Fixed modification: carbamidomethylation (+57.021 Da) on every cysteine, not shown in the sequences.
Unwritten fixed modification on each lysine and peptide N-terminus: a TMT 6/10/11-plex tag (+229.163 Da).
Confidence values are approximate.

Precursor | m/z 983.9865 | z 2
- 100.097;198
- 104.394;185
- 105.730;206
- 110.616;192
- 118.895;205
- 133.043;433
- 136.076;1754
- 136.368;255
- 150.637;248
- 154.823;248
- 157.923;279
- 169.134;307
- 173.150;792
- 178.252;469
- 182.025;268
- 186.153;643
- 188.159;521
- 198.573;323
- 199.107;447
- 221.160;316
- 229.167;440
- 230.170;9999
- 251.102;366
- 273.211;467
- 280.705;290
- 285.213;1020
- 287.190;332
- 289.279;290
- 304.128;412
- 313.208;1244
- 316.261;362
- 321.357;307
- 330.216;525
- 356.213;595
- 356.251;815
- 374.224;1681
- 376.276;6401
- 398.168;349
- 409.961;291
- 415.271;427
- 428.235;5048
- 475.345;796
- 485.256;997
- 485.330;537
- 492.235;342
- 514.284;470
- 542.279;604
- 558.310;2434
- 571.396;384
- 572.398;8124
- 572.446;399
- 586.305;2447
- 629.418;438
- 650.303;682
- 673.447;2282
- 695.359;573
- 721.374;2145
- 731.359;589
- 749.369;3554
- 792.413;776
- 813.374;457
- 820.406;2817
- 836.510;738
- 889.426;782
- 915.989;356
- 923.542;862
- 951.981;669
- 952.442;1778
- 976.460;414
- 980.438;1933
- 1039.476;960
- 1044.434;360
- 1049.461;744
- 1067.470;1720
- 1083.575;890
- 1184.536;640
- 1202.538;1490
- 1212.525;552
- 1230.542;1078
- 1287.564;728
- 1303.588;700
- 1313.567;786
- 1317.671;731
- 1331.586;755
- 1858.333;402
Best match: M[+15.9949]DGTYACSYTPVK
Probability correct: 99%
Modified residues: oxidation on M1
Precursor mass error: +0.1 ppm
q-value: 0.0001
Source protein: Filamin-B (FLNB, O75369)
Residues: 700-712
Assignments: 376.28 = y1 +K, 475.35 = y2 +V, 572.40 = y3 +P, 673.45 = y4 +T, 836.51 = y5 +Y, 923.54 = y6 +S, 1083.58 = y7 +C, 1317.67 = y9 +YA, 492.24 = b2 +M[+15.9949]D, 650.30 = b4 +GT, 813.37 = b5 +Y, 1044.43 = b7 +AC, 428.24 = b2-CH4SO, 485.26 = b3-CH4SO, 586.31 = b4-CH4SO, 749.37 = b5-CH4SO, 820.41 = b6-CH4SO, 980.44 = b7-CH4SO, 1067.47 = b8-CH4SO, 1331.59 = b10-CH4SO, 133.04 = imm C(cam), 136.08 = imm Y, 230.17 = cleaved tag

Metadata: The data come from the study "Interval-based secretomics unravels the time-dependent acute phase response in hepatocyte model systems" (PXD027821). Taxonomy: Homo sapiens. The study measures time-resolved protein secretion of the hepatocyte cell lines HepG2 and HepaRG after acute-phase stimulation with IL1b or IL6, using short serum-free collection windows over several days. It also tests ADAM and matrix metalloprotease inhibitors, such as TAPI-0, for their effect on cell surface shedding. Samples were multiplexed with TMT labels. Sample conditions: material: secretome (cell culture supernatant). Protease for the digest: trypsin. Instrument | Q Exactive.